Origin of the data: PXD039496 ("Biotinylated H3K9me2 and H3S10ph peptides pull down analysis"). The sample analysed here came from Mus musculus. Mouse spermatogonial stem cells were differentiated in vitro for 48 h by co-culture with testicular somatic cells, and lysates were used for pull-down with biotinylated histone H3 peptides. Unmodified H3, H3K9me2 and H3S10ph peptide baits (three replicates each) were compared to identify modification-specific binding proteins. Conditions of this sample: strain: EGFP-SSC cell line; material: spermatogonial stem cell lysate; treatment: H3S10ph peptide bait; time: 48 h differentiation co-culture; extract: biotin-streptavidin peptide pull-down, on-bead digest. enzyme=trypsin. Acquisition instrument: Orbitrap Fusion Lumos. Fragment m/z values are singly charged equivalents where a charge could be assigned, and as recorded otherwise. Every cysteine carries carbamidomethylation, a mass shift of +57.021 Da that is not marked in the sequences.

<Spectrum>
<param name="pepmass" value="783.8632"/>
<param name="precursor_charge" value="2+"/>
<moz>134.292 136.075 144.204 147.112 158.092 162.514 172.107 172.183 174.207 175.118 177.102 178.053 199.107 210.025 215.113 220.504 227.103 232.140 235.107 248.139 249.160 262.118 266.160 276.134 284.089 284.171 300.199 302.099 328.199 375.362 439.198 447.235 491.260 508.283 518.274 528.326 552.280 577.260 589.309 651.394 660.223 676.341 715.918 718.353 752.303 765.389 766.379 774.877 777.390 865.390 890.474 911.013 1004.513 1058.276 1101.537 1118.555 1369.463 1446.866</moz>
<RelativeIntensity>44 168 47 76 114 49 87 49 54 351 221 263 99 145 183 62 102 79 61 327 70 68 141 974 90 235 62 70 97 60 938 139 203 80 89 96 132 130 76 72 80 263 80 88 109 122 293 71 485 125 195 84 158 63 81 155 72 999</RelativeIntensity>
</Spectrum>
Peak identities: y1 +K (147.112) | y2 +H (284.171) | y3 +Y (447.235) | y4 +A (518.274) | y5 +A (589.309) | y6 +S (676.341) | y7 +T (777.390) | y8 +L (890.474) | y9 +N (1004.513) | y10 +N (1118.555) | b3 +EGD (302.099) | y2-H2O (266.160) | y10-NH3 (1101.537) | b3-H2O (284.089) | b6-NH3 (660.223) | Imm-Y (136.075)
Putative peptide: EGDFNNLTSAAYHK (confidence 99%)
Precursor error: +0.5 ppm
Share of listed intensity explained: 25%
Bond coverage: 11 of 13
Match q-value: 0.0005
Organism: Mus musculus
Residues whose order the peaks leave open: E1-D3